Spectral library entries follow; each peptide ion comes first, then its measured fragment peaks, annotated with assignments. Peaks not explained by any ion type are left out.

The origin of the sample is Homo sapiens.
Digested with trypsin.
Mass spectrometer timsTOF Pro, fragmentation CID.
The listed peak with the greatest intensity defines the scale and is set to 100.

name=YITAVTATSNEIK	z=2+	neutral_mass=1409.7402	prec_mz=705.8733
# m/e,rel. int.,Ion
863.444,100,y(8)+
1134.595,65,y(11)+
962.506,41,y(9)+
762.395,35,y(7)+
1033.550,19,y(10)+
691.363,19,y(6)+
249.157,16,a(2)+
697.364,15,p-NH3++
548.304,12,b(5)+
449.234,11,b(4)+
503.280,9,y(4)+
696.867,8,p-H2O++
360.186,8,b(3)-H2O+
558.797,7,y(11)-H2O++
431.223,6,b(4)-H2O+
378.201,5,b(3)+
631.338,4,b(6)-H2O+
530.290,4,b(5)-H2O+
945.486,3,y(9)-NH3+
615.831,3,y(12)-NH3++
649.353,3,b(6)+
373.205,2,int TAVT
1133.547,2,b(11)-H2O+
389.238,2,y(3)+
END
Est. probability: 99%